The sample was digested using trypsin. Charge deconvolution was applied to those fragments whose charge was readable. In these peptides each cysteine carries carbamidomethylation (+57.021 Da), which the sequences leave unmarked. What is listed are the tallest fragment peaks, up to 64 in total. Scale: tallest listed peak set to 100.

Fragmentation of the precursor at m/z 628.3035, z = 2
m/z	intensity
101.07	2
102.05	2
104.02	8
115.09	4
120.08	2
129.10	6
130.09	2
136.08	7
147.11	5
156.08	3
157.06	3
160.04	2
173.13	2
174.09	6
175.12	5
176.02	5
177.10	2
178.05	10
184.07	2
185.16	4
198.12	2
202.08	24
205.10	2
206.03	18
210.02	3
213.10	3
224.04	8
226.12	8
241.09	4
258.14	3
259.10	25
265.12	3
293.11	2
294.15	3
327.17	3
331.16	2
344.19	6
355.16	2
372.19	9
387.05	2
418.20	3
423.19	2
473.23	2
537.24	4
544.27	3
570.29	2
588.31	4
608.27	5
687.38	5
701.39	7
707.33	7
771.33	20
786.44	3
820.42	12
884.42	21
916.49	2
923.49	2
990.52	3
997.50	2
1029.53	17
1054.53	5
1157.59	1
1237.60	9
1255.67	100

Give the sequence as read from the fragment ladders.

In neutral form, the 2+ precursor at m/z 628.3035 has a mass of 1254.592 Da.

y ions: C-terminus first, starting mass water plus a proton (19.018):
y1 147.11: +128.09 = K
y2 294.15: +147.04 = M(+15.99)
y3 423.19: +129.04 = E
y4 537.24: +114.05 = N
y5 608.27: +71.03 = A
y6 771.33: +163.06 = Y
y7 884.42: +113.09 = L/I
y8 997.50: +113.08 = L/I
y9 1054.53: +57.03 = G
Last y -> MH+ (whole peptide): 201.07 = a gap consistent with N + S

Take a proton (1.007) as the start and read the b series from the N-terminus:
b2 202.08: +201.07 = a gap consistent with N + S
b3 259.10: +57.02 = G
b4 372.19: +113.09 = L/I

So far the sequence reads [201.07]GLLYANEM(ox)K, with masses in place of the unread parts. Any L could be I.

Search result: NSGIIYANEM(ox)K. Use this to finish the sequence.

The gap of 201.07 is NS, calculated 201.075.
Its calculated mass is 1254.591 Da, and the precursor gives 1254.592.

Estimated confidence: 99%
Peak assignments: [(102.05, "Imm-E"), (129.10, "y1-H2O"), (130.09, "y1-NH3"), (136.08, "Imm-Y"), (147.11, "y1"), (174.09, "a2"), (184.07, "b2-H2O"), (202.08, "b2"), (241.09, "b3-H2O"), (258.14, "SGI internal"), (259.10, "b3"), (294.15, "y2"), (344.19, "a4"), (355.16, "b4-NH3"), (372.19, "b4"), (423.19, "y3"), (473.23, "y4-CH4SO"), (537.24, "y4"), (544.27, "y5-CH4SO"), (608.27, "y5"), (707.33, "y6-CH4SO"), (771.33, "y6"), (820.42, "y7-CH4SO"), (884.42, "y7"), (990.52, "y9-CH4SO"), (997.50, "y8"), (1054.53, "y9")]